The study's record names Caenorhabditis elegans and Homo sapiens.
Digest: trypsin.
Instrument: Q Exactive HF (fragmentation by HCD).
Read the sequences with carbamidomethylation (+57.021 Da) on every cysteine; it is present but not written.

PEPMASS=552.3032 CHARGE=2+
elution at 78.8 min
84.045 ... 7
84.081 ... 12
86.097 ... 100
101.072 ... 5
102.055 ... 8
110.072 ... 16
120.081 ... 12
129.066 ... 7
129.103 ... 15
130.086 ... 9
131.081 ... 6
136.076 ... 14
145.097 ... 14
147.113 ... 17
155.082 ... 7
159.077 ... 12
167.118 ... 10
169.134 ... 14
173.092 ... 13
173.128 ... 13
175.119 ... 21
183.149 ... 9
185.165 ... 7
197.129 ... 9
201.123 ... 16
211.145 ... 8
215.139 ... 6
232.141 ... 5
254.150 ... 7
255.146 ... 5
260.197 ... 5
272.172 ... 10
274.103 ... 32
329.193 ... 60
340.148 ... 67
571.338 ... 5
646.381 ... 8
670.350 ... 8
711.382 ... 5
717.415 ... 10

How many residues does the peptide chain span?
Number of residues: 11.

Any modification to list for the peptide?
Nope.

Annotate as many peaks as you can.
y1 +K (147.11), y2 +I (260.20), y6 (646.38), y7 +A (717.42), b2 +TG (159.08), b3 +D (274.10), y1-H2O (129.10), y1-NH3 (130.09), a2 (131.08), imm. K-NH3 (84.08), imm. L/I (86.10)

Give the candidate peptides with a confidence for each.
{"TGDLATGDIIK": "high"}

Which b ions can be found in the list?
b2 and b3.

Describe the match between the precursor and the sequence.
The mass error is +4.4 ppm, as the calculated m/z is 552.3008.

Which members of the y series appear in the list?
y1, y2, y6 and y7.

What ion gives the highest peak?
m/z 86.097 is assigned as imm. L/I, that is, the immonium ion of leucine or isoleucine.